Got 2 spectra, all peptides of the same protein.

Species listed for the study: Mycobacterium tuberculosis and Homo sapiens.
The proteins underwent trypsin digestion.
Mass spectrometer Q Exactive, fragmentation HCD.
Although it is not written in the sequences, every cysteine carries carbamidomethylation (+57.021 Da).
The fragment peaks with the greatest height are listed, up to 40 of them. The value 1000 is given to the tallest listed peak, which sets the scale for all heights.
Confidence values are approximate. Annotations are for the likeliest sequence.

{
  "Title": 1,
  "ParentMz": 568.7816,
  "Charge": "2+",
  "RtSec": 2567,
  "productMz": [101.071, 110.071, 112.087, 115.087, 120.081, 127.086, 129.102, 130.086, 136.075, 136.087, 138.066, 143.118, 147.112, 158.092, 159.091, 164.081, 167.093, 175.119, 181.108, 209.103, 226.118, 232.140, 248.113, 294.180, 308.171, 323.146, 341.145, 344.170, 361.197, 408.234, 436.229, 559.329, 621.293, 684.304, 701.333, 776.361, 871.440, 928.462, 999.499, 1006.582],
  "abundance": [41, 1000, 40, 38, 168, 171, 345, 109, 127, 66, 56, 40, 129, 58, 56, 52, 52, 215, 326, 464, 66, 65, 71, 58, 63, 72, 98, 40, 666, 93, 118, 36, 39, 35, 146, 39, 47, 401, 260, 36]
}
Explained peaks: {"immonium H": 110.071, "y2": 361.197, "b2": 209.103, "y8": 928.462, "a2": 181.108, "y9": 999.499, "y1": 175.119, "y5": 701.333, "b5": 436.229, "int. PQD": 341.145, "a5": 408.234, "b4": 323.146, "b3-18": 248.113, "int. PQ": 226.118, "y1-17": 158.092, "immonium W": 159.091, "y7": 871.440, "immonium Q": 101.071, "immonium R-17": 112.087, "y2-17": 344.170, "b8": 776.361, "y5-17": 684.304}
Top candidate: HAGGLPQDWR (99%)

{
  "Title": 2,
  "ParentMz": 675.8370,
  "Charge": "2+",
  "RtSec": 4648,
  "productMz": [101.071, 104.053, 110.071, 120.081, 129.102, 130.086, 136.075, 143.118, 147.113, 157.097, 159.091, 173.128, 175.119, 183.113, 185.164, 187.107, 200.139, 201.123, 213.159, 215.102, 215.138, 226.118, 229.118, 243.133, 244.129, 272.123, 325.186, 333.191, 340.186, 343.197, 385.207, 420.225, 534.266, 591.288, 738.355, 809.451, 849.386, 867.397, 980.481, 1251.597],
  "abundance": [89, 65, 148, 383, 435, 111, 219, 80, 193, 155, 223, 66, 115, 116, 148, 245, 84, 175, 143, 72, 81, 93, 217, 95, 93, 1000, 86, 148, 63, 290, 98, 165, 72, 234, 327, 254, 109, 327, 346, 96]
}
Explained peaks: {"b3": 272.123, "a2": 129.102, "immonium F": 120.081, "y8": 980.481, "y7": 867.397, "y6": 738.355, "int. DV-28": 187.107, "y5": 591.288, "immonium W": 159.091, "y1": 147.113, "y3": 420.225, "b2": 157.097, "int. VL-28": 185.164, "y2": 333.191, "int. VL": 213.159, "y1-17": 130.086, "y7-18": 849.386, "int. GDVL": 385.207, "y11": 1251.597, "int. LE": 243.133, "a3": 244.129, "int. LE-28": 215.138, "y4": 534.266, "int. DV": 215.102}
Top candidate: VGDVLEFGNSWK (99%)

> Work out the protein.
Mucin-5AC (MUC5AC, P98088, Homo sapiens).